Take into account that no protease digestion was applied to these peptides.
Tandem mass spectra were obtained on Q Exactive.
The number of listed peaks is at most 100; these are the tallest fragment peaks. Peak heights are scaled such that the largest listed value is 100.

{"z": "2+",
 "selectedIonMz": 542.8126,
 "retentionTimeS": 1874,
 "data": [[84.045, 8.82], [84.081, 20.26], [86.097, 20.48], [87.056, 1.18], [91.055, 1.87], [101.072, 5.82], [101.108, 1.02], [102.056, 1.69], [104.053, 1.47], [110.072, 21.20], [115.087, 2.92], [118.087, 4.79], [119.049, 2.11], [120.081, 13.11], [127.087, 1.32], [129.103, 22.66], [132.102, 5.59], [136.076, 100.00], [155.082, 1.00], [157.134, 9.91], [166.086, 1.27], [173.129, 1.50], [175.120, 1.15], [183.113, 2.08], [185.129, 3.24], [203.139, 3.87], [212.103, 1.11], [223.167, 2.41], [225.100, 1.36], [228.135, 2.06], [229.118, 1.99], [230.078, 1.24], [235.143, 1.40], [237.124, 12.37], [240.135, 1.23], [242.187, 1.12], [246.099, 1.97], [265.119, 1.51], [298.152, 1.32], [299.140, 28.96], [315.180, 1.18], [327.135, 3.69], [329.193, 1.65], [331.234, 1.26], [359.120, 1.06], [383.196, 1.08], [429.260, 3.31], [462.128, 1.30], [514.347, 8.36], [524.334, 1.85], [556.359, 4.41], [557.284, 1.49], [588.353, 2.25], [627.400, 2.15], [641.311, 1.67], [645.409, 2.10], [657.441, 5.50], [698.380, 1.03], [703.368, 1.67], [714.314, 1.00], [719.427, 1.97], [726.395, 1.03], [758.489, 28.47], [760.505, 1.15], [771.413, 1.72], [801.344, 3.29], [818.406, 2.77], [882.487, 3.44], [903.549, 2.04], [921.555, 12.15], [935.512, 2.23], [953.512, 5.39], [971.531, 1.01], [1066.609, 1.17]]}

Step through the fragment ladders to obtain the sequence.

From precursor m/z 542.8126 and charge 2+, the neutral mass comes to 1083.611 Da.

y ladder from the C-terminus, baseline water + proton = 19.018:
y1 132.102: +113.084 = L/I
y2 203.139: +71.037 = A
y3 331.234: +128.095 = K
y 657.441: +326.207 = a gap of unknown composition
y 758.489: +101.048 = T
y 921.555: +163.066 = Y
Last y ion to MH+: 163.06 = Y

b ions read from the N-terminal end; the starting point is a proton (1.007):
b2 327.135: +326.128 = maybe Y + Y
b 641.311: +314.176 = maybe K + W; order not shown
b 882.487: +241.176 = maybe K + L/I; order not shown
b 953.512: +71.025 = A
Interval from the last b ion to the full peptide (MH+ less H2O): 113.10 = L/I

From b 641.311, y 657.441 and the neutral mass: 213.13 = maybe G + R, or N + V; order not shown
From b 641.311, y 331.234 and the neutral mass: 113.08 = L/I

What the steps support is YYT{213.13}LKAL; they leave the rest open. Leu and Ile weigh the same, so both are written L.

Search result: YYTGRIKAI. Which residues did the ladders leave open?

213.13: GR, 213.123 by calculation
Total: 1083.608 Da calculated, 1083.611 Da from the precursor.

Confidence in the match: 0.99
Assigned peaks: 132.102: y_1; 203.139: y_2; 331.234: y_3; 657.441: y_6; 758.489: y_7; 921.555: y_8; 327.135: b_2; 641.311: b_5; 882.487: b_7; 953.512: b_8; 185.129: y_2-H2O; 903.549: y_8-H2O; 935.512: b_8-H2O; 299.140: a_2; 237.124: int. YT-CO; 242.187: int. IK; 265.119: int. YT; 315.180: int. TGR; 84.081: imm(K-NH3); 86.097: imm(L/I); 101.108: imm(K); 136.076: imm(Y)